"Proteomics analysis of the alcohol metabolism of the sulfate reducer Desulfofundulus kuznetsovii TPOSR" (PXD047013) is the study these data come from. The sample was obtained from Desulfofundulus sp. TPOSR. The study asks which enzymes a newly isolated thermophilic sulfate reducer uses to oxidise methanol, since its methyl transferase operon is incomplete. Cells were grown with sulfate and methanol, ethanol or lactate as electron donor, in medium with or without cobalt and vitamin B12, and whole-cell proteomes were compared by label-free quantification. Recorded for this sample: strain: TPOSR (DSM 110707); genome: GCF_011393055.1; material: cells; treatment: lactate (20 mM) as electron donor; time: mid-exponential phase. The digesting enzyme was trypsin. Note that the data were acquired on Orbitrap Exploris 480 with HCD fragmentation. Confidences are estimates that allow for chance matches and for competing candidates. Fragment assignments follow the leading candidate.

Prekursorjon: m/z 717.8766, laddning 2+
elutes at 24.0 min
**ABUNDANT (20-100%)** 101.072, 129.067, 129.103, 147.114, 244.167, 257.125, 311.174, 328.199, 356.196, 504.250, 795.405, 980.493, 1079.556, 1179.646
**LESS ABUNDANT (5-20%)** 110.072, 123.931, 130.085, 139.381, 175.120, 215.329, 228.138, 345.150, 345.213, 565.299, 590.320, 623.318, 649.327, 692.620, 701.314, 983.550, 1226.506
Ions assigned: [(147.114, "y1"), (244.167, "y2"), (345.213, "y3"), (565.299, "y5"), (795.405, "y7"), (980.493, "y9"), (1079.556, "y10"), (129.067, "b2"), (257.125, "b3"), (356.196, "b4"), (129.103, "y1-18"), (130.085, "y1-17"), (623.318, "b7-17"), (101.072, "a2"), (328.199, "a4")]
Proposed peptide: AGQVVGQMVGYTPK
Probability correct: 0.99
Modifications: none
Intensity explained: 69%
Cleavages seen: 9 of 13
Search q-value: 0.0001
From protein: Thioredoxin (SAMN02745219_02270, A0A1M6ICE5)
Protein positions: 81-94
Observed mass: 1433.739 Da
Order not fixed by the main ion series: A1-G2, G6-Q7, M8-V9, G10-Y11